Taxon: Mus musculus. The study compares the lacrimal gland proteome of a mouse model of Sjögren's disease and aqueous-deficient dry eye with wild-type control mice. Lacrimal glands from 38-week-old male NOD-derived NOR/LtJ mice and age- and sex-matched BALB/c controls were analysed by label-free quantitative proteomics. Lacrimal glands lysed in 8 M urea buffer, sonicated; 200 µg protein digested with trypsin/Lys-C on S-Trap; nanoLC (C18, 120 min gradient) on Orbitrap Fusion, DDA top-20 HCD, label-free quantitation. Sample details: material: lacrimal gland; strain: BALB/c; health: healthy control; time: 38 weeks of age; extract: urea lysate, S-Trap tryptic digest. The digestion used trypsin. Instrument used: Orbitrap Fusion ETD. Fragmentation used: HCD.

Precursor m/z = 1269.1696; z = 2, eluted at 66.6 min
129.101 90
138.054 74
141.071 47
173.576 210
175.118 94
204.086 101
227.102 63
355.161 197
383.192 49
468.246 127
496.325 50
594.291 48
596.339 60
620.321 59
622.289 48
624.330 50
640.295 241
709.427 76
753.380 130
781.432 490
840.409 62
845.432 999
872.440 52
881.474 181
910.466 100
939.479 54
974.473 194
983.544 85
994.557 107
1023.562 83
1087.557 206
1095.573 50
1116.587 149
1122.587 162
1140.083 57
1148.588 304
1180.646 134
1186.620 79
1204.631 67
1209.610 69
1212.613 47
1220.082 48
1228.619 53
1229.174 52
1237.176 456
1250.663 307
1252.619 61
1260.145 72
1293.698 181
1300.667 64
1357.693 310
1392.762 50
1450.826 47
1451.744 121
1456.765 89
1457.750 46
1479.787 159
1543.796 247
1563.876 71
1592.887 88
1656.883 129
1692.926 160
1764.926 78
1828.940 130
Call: LKPEQLGDISVGNVLEPGAGAVM(ox)AR, high, 99%
Molecular formula: C109H185N31O36S | Monoisotopic mass: 2536.3319 Da | Error: -2.9 ppm | Backbone bonds with an ion: 16 of 24 | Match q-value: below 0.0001 | Protein: 3-ketoacyl-CoA thiolase A, peroxisomal (Acaa1a, Q921H8) | Protein positions: 78-102
Ions assigned: y1 175.12, y6 620.32, y9 845.43, y10 974.47, y11 1087.56, y12 1186.62, y13 1300.67, y14 1357.69, y15 1456.77, y16 1543.80, y17 1656.88, y19 1828.94, y23^2 1148.59, y24^2 1212.61, b5 596.34, b6 709.43, b8 881.47, b9 994.56, b11 1180.65, b15 1563.88, b16 1692.93, b21^2 1023.56, y9-CH4SO 781.43, y14-CH4SO 1293.70, y15-CH4SO 1392.76, y16-CH4SO 1479.79, y17-CH4SO 1592.89, y19-CH4SO 1764.93, y23-CH4SO^2 1116.59, y23-NH3^2 1140.08, precursor-CH4SO^2 1237.18, int. PE 227.10, int. PEQ 355.16, int. PEQL 468.25, int. PEQLGD 640.30